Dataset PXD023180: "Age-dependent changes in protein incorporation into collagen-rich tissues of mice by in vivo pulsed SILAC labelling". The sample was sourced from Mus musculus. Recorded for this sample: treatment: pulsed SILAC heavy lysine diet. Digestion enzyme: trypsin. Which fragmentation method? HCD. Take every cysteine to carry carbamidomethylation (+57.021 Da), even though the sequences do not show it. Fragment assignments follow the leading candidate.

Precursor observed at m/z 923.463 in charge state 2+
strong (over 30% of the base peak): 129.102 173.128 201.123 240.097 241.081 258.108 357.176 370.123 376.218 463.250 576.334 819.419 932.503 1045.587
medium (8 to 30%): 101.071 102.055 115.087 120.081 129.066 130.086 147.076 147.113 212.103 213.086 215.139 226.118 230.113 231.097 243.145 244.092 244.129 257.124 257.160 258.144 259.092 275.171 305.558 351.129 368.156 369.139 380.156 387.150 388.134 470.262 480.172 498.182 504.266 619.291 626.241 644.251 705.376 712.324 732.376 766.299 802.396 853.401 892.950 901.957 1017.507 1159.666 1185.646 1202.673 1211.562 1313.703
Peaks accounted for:
101.071 → imm(Q)
102.055 → a1
129.102 → y1-H2O
130.086 → y1-NH3
147.113 → y1
173.128 → internal LS-CO
201.123 → internal LS
212.103 → internal TQ-H2O
230.113 → internal TQ
231.097 → a2
240.097 → internal EQ-H2O
241.081 → b2-H2O
244.092 → internal NE
257.124 → internal QQ
257.160 → y2-H2O
258.108 → internal EQ
258.144 → y2-NH3
259.092 → b2
275.171 → y2
357.176 → internal INE
369.139 → internal EEQ-H2O
370.123 → b3-H2O
376.218 → y3
387.150 → internal EEQ
388.134 → b3
463.250 → y4
470.262 → internal LINE
498.182 → b4-H2O
576.334 → y5
626.241 → b5-H2O
644.251 → b5
705.376 → y6
802.396 → y7-NH3
819.419 → y7
932.503 → y8
1045.587 → y9
1185.646 → y10-NH3
1202.673 → y10
1313.703 → y11-NH3
Sequence: EEEQQR[+0.9840]LINELSTQK
Match probability: 90%
Alternatives: none
Mods: citrullination on R6
Calculated mass: 1844.9116 Da
Protein: Myosin-4 (Myh4, Q5SX39)
Taxon: Mus musculus
Precursor neutral mass: 1844.911 Da